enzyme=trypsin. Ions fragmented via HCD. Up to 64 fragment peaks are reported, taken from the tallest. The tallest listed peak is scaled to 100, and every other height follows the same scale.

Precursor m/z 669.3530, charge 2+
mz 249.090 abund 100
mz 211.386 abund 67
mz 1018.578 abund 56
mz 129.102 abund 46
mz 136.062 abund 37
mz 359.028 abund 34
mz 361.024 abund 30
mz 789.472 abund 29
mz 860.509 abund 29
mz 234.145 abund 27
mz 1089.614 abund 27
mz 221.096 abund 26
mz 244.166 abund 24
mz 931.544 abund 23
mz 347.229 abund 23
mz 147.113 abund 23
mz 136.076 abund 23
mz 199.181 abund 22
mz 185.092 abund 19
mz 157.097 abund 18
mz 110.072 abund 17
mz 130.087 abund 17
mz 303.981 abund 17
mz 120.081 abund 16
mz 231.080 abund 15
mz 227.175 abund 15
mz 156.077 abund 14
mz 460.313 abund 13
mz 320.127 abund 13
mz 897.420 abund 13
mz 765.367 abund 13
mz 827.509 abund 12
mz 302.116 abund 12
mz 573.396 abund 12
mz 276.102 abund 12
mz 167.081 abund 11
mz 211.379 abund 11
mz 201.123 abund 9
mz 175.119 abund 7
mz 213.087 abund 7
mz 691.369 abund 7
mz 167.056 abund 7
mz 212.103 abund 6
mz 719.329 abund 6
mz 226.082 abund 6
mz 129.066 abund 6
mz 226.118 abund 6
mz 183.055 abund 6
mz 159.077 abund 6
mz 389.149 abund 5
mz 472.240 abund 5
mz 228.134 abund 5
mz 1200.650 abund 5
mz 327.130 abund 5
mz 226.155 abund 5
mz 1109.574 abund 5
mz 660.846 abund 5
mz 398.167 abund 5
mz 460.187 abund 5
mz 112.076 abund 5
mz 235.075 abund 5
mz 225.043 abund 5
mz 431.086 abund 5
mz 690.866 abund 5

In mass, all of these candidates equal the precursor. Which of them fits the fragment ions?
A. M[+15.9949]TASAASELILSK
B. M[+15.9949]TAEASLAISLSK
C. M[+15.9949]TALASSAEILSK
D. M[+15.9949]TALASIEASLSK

A

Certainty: almost certain, 99%
Explained peaks: [(129.102, "y_1-H2O"), (130.087, "y_1-NH3"), (147.113, "y_1"), (159.077, "int. AS"), (185.092, "b_2-CH4SO"), (199.181, "int. LI-CO"), (201.123, "int. LS"), (221.096, "a_2"), (227.175, "int. LI"), (231.080, "b_2-H2O"), (234.145, "y_2"), (249.090, "b_2"), (302.116, "b_3-H2O"), (320.127, "b_3"), (347.229, "y_3"), (389.149, "b_4-H2O"), (460.187, "b_5-H2O"), (460.313, "y_4"), (573.396, "y_5"), (660.846, "parent-NH3++"), (789.472, "y_7"), (860.509, "y_8"), (931.544, "y_9"), (1018.578, "y_10"), (1089.614, "y_11")]